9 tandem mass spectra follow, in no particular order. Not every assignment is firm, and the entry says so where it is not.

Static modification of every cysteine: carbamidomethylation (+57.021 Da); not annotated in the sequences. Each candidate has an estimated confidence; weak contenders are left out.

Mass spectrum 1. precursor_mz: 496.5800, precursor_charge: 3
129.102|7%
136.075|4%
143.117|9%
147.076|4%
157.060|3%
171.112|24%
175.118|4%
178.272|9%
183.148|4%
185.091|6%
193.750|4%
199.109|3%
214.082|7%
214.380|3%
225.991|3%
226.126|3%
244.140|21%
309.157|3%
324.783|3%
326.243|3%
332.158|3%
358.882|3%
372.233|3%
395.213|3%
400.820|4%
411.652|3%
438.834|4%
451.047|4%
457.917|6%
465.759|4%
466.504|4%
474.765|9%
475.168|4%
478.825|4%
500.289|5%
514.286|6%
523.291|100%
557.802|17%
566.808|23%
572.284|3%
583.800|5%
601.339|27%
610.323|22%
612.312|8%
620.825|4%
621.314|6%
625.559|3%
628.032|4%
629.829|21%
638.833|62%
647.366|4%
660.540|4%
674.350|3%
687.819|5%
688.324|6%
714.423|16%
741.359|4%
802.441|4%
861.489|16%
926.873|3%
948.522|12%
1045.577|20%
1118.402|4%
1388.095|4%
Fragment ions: 175.12 y1 +R | 572.28 y9^2 | 687.82 y12^2 +GSS | 171.11 b2 +LG | 244.14 y2-H3PO4 | 372.23 y3-H3PO4 | 500.29 y4-H3PO4 | 601.34 y5-H3PO4 | 714.42 y6-H3PO4 | 861.49 y7-H3PO4 | 948.52 y8-H3PO4 | 474.77 y8-H3PO4^2 | 1045.58 y9-H3PO4 | 523.29 y9-H3PO4^2 | 566.81 y10-H3PO4^2 | 610.32 y11-H3PO4^2 | 638.83 y12-H3PO4^2 | 143.12 a2 | 185.09 SP internal | 332.16 PSF internal | 674.35 PSFLTQ internal | 688.32 y12^2 isotope
Peptide: LGSSPSFLTQKS(+79.97)R, 0.99
Modified residues: phosphorylation on S12
Error: +0.0 ppm
Backbone bonds with an ion: 4 of 12
Neutral mass: 1486.718 Da

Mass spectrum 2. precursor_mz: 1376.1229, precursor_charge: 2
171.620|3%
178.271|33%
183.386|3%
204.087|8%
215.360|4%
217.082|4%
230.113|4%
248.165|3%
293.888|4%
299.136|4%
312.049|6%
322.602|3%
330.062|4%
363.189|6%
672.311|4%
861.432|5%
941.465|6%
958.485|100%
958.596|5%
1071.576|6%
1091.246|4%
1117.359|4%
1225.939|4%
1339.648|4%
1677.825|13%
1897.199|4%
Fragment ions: -
Peptide: no reliable match
Neutral mass: 2750.231 Da

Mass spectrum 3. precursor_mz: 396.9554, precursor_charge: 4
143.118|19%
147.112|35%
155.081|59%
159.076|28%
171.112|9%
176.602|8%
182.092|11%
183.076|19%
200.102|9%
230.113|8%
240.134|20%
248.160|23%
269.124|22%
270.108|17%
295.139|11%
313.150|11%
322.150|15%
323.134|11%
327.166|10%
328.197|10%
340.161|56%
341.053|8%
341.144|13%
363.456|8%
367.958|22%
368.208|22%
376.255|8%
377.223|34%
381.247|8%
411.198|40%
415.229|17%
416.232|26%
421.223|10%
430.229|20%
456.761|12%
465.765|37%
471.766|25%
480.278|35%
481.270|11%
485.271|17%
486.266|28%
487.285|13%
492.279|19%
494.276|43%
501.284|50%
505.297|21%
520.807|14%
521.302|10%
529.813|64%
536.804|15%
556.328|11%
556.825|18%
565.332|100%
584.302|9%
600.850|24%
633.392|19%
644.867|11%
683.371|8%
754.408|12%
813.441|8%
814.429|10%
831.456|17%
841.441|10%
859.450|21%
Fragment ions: 147.11 y1 +K | 248.16 y2 +T | 505.30 y4 +KE | 633.39 y5 +K | 328.20 b3 +KQA | 415.23 b4 +S | 486.27 b5 +A | 487.29 y4-H2O | 831.46 y7-H3PO4 | 416.23 y7-H3PO4^2 | 465.77 y8-H3PO4^2 | 501.28 y9-H3PO4^2 | 536.80 y10-H3PO4^2 | 240.13 b2-NH3 | 230.11 ASA internal
Peptide: KQASAAVS(+79.97)EKKETK, 0.99
Modified residues: phosphorylation on S8
Error: +0.3 ppm
Backbone bonds with an ion: 7 of 13
Neutral mass: 1583.792 Da

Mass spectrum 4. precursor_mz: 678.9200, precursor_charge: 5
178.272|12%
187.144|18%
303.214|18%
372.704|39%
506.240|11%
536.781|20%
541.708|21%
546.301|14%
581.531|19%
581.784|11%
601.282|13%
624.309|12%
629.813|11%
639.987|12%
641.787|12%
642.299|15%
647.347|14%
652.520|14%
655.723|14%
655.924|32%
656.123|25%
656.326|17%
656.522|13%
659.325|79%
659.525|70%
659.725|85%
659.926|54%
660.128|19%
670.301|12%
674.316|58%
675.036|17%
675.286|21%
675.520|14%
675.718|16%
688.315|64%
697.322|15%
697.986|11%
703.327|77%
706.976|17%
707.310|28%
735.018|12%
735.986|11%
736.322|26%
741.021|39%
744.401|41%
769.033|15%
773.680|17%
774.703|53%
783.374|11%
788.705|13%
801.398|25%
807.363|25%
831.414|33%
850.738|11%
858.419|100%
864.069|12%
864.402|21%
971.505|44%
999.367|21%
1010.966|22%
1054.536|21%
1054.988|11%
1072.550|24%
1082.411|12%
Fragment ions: -
Peptide: none found
Neutral mass: 3389.564 Da

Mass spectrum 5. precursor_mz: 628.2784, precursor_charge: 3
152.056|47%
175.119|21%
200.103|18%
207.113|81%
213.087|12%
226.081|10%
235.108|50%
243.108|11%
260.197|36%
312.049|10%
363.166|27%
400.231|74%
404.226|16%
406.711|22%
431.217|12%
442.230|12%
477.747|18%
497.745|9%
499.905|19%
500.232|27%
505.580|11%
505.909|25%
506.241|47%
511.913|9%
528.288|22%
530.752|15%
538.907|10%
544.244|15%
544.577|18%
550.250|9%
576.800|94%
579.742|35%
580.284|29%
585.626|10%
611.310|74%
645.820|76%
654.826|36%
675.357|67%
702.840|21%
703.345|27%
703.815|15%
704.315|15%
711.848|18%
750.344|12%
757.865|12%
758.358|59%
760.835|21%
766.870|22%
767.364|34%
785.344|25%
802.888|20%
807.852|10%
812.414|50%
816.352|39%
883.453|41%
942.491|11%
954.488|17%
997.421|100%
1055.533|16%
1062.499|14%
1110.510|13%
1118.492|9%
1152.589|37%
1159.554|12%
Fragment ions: 175.12 y1 +R | 400.23 y3 +PQ | 528.29 y4 +Q | 675.36 y5 +F | 812.41 y6 +H | 406.71 y6^2 | 883.45 y7 +A | 442.23 y7^2 | 954.49 y8 +A | 477.75 y8^2 | 1055.53 y9 +T | 1152.59 y10 +P | 576.80 y10^2 | 703.82 y12^2 +SS(+79.97) | 760.84 y13^2 +N | 550.25 y14^3 +Q | 235.11 b2 +YA | 363.17 b3 +Q | 611.31 y11-H3PO4^2 | 654.83 y12-H3PO4^2 | 711.85 y13-H3PO4^2 | 816.35 y14-NH3^2 | 207.11 a2 | 200.10 AQ internal | 243.11 QN internal | 704.32 y12^2 isotope
Peptide: YAQNSS(+79.97)PTAAHFQPQR, 0.98
Modified residues: phosphorylation on S6
Error: -1.4 ppm
Backbone bonds with an ion: 12 of 15
Neutral mass: 1881.813 Da

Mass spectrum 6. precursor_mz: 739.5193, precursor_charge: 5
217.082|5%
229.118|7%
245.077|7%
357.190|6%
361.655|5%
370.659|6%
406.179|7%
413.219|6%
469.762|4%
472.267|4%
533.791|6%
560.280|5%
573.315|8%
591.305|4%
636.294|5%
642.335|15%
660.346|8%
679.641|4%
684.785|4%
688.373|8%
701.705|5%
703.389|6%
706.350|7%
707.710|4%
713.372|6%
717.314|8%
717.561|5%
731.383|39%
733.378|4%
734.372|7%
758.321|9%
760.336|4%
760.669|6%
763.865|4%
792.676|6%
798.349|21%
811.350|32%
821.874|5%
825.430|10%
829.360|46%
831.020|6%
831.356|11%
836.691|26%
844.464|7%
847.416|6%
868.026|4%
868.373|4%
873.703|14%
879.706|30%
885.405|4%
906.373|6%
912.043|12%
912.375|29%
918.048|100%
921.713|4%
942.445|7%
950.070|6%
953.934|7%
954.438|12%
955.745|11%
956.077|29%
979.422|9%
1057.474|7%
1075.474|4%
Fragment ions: 560.28 y4 | 688.37 y5 +K | 825.43 y6 +H | 413.22 y6^2 | 469.76 y7^2 +I | 533.79 y8^2 +Q | 591.31 y9^2 +D | 706.35 y11^2 +TE | 763.87 y12^2 +D | 885.41 y14^2 +QD | 953.93 y15^2 +H | 636.29 y15^3 | 1075.47 y17^2 +NE | 760.34 y18^3 +E | 798.35 y19^3 +N | 836.69 y20^3 +D | 879.71 y21^3 +E | 918.05 y22^3 +D | 955.75 y23^3 +I | 979.42 y24^3 +A | 758.32 b6 | 829.36 b7 +A | 942.45 b8 +I | 1057.47 b9 +D | 472.27 b4-H3PO4 | 573.32 b5-H3PO4 | 660.35 b6-H3PO4 | 370.66 b6-H2O^2 | 731.38 b7-H3PO4 | 811.35 b7-H2O | 406.18 b7-H2O^2 | 844.46 b8-H3PO4 | 217.08 DT internal | 229.12 ID internal | 245.08 DE internal | 760.67 y18^3 isotope | 954.44 y15^2 isotope | 956.08 y23^3 isotope
Peptide: RVFS(+79.97)TSAIDEDNENEHQDDTEDQIHKEQQR, 0.70; else RVFST(+79.97)SAIDEDNENEHQDDTEDQIHKEQQR, 0.20; else RVFSTS(+79.97)AIDEDNENEHQDDTEDQIHKEQQR, 0.05
Neutral mass: 3692.560 Da

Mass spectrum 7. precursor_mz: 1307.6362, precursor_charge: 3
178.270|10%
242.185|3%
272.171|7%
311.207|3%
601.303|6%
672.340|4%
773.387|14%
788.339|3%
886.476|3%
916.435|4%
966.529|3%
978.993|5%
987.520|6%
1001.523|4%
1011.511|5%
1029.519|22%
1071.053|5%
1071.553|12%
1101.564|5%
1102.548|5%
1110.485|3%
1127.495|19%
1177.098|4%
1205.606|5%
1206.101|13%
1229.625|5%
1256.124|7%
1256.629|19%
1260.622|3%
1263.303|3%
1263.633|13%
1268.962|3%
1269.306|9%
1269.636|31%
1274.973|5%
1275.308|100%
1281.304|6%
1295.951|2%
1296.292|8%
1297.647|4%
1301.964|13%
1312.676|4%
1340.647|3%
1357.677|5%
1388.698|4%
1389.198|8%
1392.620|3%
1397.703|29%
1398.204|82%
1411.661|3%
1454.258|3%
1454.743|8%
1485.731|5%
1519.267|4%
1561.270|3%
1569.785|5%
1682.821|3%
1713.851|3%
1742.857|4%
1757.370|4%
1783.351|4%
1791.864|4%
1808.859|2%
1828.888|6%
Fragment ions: 272.17 y2 +PR | 601.30 y5 +TNN | 672.34 y6 +A | 773.39 y7 +T | 886.48 y8 +I | 987.52 y9 +T | 1101.56 y10 +N | 1229.63 y11 +Q | 1357.68 y12 +Q | 1485.73 y13 +Q | 1828.89 y16 +SQQ | 978.99 y17^2 +K | 1071.05 y19^2 +AL | 1177.10 y21^2 +PD | 1205.61 y22^2 +G | 1256.12 y23^2 +T | 1397.70 y26^2 +PSV | 1454.26 y27^2 +I | 242.19 b2 +KI | 1127.50 b10 | 1340.65 y12-NH3 | 1388.70 y26-H2O^2 | 1389.20 y26-NH3^2 | 311.21 b3-H3PO4 | 916.44 b9-H3PO4 | 1029.52 b10-H3PO4 | 1312.68 b13-H3PO4 | 1682.82 b17-H3PO4 | 1297.65 b25-H3PO4^2 | 1274.97 prec-H3PO4^3 | 1301.96 prec-NH3^3 | 1206.10 y22^2 isotope | 1256.63 y23^2 isotope | 1398.20 y26^2 isotope | 1454.74 y27^2 isotope
Peptide: KIS(+79.97)SSNSTEIPSVTGPDALKSQQQQQNTITATNNPR, 0.30; else KISSSNS(+79.97)TEIPSVTGPDALKSQQQQQNTITATNNPR, 0.20; else KISSS(+79.97)NSTEIPSVTGPDALKSQQQQQNTITATNNPR, 0.20; else KISS(+79.97)SNSTEIPSVTGPDALKSQQQQQNTITATNNPR, 0.20
Neutral mass: 3919.887 Da

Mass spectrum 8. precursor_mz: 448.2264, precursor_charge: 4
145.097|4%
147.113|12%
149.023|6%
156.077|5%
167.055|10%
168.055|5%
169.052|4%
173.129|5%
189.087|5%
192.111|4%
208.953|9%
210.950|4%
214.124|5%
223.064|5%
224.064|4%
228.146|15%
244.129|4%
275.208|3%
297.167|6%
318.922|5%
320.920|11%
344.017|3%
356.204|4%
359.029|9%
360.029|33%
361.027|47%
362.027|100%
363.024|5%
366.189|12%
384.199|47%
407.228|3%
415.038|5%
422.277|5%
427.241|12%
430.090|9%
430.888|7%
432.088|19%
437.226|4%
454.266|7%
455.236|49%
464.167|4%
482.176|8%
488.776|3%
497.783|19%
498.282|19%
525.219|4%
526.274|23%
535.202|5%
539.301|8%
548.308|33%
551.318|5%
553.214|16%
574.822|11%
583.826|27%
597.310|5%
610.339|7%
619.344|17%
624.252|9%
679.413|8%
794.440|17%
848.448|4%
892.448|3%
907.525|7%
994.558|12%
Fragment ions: 147.11 y1 +K | 275.21 y2 +K | 422.28 y3 +F | 551.32 y4 +E | 679.41 y5 +K | 794.44 y6 +D | 907.53 y7 +I | 454.27 y7^2 | 994.56 y8 +S | 497.78 y8^2 | 548.31 y9^2 +T | 583.83 y10^2 +A | 619.34 y11^2 +A | 228.15 b2 +RA | 482.18 b4 +S(+79.97)S | 553.21 b5 +A | 624.25 b6 +A | 488.78 y8-H2O^2 | 539.30 y9-H2O^2 | 574.82 y10-H2O^2 | 610.34 y11-H2O^2 | 297.17 b3-H3PO4 | 384.20 b4-H3PO4 | 464.17 b4-H2O | 455.24 b5-H3PO4 | 535.20 b5-H2O | 526.27 b6-H3PO4 | 597.31 b7-H3PO4 | 525.22 a5 | 189.09 TS internal | 244.13 DK internal | 498.28 y8^2 isotope
Peptide: RAS(+79.97)SAAATSIDKEFKK, 0.95
Modified residues: phosphorylation on S3
Error: -0.4 ppm
Backbone bonds with an ion: 13 of 15
Neutral mass: 1788.876 Da

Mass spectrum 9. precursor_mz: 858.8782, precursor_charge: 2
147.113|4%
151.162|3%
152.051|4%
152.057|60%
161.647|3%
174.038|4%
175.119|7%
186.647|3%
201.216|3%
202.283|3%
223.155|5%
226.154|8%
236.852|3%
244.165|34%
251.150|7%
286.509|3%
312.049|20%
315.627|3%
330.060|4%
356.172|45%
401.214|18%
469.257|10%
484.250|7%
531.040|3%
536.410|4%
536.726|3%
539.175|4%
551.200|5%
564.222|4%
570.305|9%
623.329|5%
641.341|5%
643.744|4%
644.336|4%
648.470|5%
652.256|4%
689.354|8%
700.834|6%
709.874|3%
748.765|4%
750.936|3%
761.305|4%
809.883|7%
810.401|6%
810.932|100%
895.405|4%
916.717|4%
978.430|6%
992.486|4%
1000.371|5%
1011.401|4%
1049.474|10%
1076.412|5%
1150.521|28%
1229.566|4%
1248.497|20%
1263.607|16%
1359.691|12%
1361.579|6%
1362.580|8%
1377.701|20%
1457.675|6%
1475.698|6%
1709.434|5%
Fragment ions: 175.12 y1 +R | 401.21 y3 +PE | 1076.41 y8 | 1248.50 y10 +TA | 1361.58 y11 +I | 356.17 b3 +AFH | 469.26 b4 +I | 570.31 b5 +T | 641.34 b6 +A | 484.25 y4-H3PO4 | 564.22 y4-H2O | 978.43 y8-H3PO4 | 1049.47 y9-H3PO4 | 1150.52 y10-H3PO4 | 1263.61 y11-H3PO4 | 700.83 y12-H3PO4^2 | 623.33 b6-H2O | 809.88 prec-H3PO4^2 | 1362.58 y11 isotope
Peptide: AFHITAMEAYT(+79.97)PER, 0.99
Modified residues: phosphorylation on T11
Error: +2.3 ppm
Backbone bonds with an ion: 6 of 13
Neutral mass: 1715.742 Da

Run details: The study covers Saccharomyces cerevisiae and Homo sapiens. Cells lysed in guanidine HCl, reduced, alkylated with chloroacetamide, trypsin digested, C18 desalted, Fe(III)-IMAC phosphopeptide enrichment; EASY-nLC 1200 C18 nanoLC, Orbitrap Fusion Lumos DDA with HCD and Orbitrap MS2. Mass spectrometer: Orbitrap Fusion Lumos.